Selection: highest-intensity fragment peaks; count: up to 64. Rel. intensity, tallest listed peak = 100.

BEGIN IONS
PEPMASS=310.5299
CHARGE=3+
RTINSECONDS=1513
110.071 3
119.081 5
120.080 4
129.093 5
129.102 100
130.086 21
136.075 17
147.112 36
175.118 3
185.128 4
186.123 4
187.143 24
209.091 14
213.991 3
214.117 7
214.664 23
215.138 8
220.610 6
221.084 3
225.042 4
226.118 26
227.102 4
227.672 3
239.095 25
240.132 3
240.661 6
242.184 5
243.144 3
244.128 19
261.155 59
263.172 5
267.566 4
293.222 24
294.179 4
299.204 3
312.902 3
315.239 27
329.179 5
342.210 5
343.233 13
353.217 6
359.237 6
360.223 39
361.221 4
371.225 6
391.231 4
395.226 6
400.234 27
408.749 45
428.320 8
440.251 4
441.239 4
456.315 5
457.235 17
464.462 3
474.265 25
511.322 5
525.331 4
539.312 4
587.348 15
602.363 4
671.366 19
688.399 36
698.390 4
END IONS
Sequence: LKTLNVNK
Certainty: almost certain, 99%
PTMs: none
Monoisotopic mass: 928.5706 Da
Cleavages seen: 7 of 7
Source protein: 5'-nucleotidase (NT5E, P21589)
Protein positions: 207-214
Organism: Homo sapiens
Precursor neutral mass: 928.568 Da
Order not fixed by the main ion series: none
Fragment annotation: [(129.102, "y1-H2O"), (130.086, "y1-NH3"), (147.112, "y1"), (186.123, "int. NV-CO"), (187.143, "int. TL-CO"), (214.117, "int. NV"), (215.138, "int. TL"), (242.184, "b2"), (243.144, "y2-H2O"), (244.128, "y2-NH3"), (261.155, "y2"), (294.179, "y5^2+"), (315.239, "a3"), (329.179, "int. TLN"), (342.210, "y3-H2O"), (343.233, "b3"), (360.223, "y3"), (400.234, "y7-NH3^2+"), (408.749, "y7^2+"), (428.320, "a4"), (456.315, "b4"), (457.235, "y4-NH3"), (474.265, "y4"), (587.348, "y5"), (671.366, "y6-NH3"), (688.399, "y6")]

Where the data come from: Organism: Homo sapiens. Cleaved with trypsin. Fragmentation technique: HCD.